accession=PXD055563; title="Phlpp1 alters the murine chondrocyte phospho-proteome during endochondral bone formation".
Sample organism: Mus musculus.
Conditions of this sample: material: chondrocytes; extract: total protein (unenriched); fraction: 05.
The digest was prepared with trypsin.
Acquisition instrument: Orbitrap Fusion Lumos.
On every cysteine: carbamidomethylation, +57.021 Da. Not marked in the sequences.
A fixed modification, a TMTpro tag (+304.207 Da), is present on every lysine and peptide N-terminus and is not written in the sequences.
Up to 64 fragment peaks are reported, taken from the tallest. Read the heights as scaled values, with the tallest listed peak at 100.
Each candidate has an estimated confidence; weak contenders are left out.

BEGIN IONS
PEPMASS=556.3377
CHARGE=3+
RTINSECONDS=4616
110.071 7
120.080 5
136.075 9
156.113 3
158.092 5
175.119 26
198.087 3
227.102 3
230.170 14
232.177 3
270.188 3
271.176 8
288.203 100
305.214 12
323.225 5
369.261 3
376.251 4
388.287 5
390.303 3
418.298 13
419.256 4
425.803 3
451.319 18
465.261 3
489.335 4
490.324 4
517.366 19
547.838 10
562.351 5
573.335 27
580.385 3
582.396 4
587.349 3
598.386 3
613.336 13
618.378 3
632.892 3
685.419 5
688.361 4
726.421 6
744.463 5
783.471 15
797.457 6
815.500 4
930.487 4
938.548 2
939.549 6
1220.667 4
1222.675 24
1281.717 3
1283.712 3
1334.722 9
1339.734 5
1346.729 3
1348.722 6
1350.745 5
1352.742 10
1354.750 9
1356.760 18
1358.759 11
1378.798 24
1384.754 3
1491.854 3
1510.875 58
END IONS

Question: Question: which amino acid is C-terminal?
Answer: Residue: arginine (R).

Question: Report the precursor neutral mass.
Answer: Evaluating 3 × (m/z − 1.00728) gives 1665.991 Da.

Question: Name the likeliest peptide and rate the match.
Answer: KLEDLGDLR (confidence 99%)

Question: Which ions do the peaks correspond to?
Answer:
175.119,y1
288.203,y2
573.335,y5
688.361,y6
930.487,y8
369.261,b1^2
425.803,b2^2
490.324,b3^2
547.838,b4^2
632.892,b6^2
158.092,y1-17
271.176,y2-17
305.214,whole tag

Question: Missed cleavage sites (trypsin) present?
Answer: 1, located after K1.

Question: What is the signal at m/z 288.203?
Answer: That peak, m/z 288.203, is y2: the last 2 residues (LR), charge 1+.

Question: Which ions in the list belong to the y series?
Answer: y1, y2, y5, y6 and y8.